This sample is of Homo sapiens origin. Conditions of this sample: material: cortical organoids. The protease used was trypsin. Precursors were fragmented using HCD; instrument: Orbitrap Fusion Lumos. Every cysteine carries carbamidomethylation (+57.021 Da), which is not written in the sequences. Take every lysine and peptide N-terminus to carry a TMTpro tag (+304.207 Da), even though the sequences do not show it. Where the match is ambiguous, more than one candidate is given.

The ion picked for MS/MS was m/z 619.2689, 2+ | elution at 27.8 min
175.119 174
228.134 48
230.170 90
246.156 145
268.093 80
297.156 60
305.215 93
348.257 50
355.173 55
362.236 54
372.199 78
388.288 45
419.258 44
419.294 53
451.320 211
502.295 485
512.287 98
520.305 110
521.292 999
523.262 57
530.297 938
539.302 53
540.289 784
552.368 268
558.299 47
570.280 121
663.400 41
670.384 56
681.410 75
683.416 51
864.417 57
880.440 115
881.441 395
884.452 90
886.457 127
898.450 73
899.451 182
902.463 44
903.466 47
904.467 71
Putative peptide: GGT[Phospho]PAGS[Phospho]AR
Posterior probability: 0.99
Formula: C38[13C]7H79N13[15N]2O21P2 | Bonds covered: 4 of 8 | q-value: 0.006 | Organism: Homo sapiens | Observed mass: 1236.523 Da | Stretches of unproven order: T3-S7
Labelled peaks: 175.119 y1; 246.156 y2; 305.215 intact tag; 362.236 b1; 372.199 y4-H3PO4; 419.258 b2; 502.295 b3-H3PO4; 540.289 y6-H3PO4; 570.280 precursor-H3PO4++; 670.384 b5-H3PO4